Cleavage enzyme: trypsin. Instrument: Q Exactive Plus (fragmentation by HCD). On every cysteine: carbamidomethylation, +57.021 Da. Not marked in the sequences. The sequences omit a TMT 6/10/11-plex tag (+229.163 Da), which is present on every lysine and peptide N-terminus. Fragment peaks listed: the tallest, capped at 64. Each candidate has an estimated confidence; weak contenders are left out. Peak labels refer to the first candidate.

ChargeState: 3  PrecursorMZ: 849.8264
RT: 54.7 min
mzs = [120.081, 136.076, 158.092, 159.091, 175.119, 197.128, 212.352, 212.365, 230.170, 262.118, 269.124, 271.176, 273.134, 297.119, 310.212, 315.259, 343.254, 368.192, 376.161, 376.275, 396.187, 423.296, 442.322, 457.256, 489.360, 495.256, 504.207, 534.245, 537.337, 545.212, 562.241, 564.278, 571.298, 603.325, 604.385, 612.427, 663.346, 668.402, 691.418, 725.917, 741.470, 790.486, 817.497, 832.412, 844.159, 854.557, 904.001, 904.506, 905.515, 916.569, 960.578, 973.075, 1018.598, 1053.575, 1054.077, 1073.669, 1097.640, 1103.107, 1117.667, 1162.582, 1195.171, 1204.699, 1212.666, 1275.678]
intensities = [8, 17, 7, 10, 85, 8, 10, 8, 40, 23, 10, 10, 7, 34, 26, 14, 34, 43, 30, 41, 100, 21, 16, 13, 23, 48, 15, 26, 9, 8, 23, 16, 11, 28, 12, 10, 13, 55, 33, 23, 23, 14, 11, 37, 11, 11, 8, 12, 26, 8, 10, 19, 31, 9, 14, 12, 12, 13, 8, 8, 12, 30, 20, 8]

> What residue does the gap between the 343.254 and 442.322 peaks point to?
Delta = 99.068; match: valine (V) (residue mass 99.068).

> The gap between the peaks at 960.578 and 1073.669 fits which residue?
The spacing of 113.091 matches leucine or isoleucine (L/I), whose residue mass is 113.084.

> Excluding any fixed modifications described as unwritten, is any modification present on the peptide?
None to report.

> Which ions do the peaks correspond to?
175.119	y1
668.402	y9++
230.170	cleaved tag
343.254	b1
603.325	y5
741.470	b5
725.917	y10++
1212.666	b10
973.075	b14++
136.076	immonium Y
442.322	b2
315.259	a1
1054.077	y17++ isotope
1103.107	y18++
904.506	y14++ isotope
1097.640	b9
1073.669	y7
854.557	b6
612.427	b4
960.578	y6
537.337	y7++
1053.575	y17++
120.081	immonium F
904.001	y14++
158.092	y1-NH3

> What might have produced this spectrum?
IVGLELGADDYVIKPFSPR (0.99)

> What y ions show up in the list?
y1, y5, y6, y7, y9, y10, y14, y17 and y18.

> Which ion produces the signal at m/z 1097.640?
The peak at m/z 1097.640 is b9: the first 9 residues (IVGLELGAD), charge 1+.

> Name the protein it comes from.
Phosphate regulon transcriptional regulatory protein PhoB (DQK91_12495, A0A6P1ZEA4), residues 93 to 111.